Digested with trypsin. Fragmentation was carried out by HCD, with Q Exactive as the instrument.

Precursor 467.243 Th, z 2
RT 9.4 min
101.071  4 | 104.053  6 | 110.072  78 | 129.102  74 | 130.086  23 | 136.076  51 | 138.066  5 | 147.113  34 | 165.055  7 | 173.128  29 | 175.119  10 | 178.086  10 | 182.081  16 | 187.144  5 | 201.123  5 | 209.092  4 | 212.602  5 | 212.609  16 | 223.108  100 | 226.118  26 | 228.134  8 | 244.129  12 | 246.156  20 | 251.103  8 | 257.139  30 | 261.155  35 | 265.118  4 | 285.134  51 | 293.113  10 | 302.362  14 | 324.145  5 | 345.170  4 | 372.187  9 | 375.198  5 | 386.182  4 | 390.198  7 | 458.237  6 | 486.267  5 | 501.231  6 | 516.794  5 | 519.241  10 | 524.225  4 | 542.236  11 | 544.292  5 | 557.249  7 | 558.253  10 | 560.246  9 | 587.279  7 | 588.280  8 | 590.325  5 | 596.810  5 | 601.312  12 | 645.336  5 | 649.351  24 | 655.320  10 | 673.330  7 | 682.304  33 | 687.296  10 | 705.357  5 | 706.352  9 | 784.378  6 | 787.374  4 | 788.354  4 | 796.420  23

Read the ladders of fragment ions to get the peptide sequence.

A neutral mass of 932.471 Da follows from the precursor at m/z 467.243 with charge 2+.

y-ion series, C-terminus onward, starting at 19.018 (water plus a proton):
y1 147.113: +128.095 = K
y2 261.155: +114.042 = N
y? 649.351: +388.196 = an unresolved gap
y? 796.420: +147.069 = F
Last y ion to whole peptide (MH+): 137.06 = H

b series, read from the N-terminus, beginning at a proton (1.007):
b2 285.134: +284.127 = maybe F + H; order not shown
b3 386.182: +101.048 = T
b5 560.246: +174.064 = tentatively S + S
b6 673.330: +113.084 = L/I
b7 787.374: +114.044 = N
Mass difference, last b ion to MH+ minus H2O: 128.09 = K

From these steps alone: HFT<174.064>LNK. L is written for L/I.

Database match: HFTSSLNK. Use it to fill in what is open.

SS weighs 174.064, for the gap of 174.064.
Peptide mass: 932.472 Da (calculated).

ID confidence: confident
Peak labels: y1 = 147.11; y2 = 261.16; y6 = 649.35; y7 = 796.42; b2 = 285.13; b3 = 386.18; b5 = 560.25; b6 = 673.33; b7 = 787.37; y1-H2O = 129.10; y1-NH3 = 130.09; y2-NH3 = 244.13; y7-NH3²⁺ = 390.20; b5-H2O = 542.24; b6-H2O = 655.32; a2 = 257.14; a6 = 645.34; parent-H2O²⁺ = 458.24; imm. H = 110.07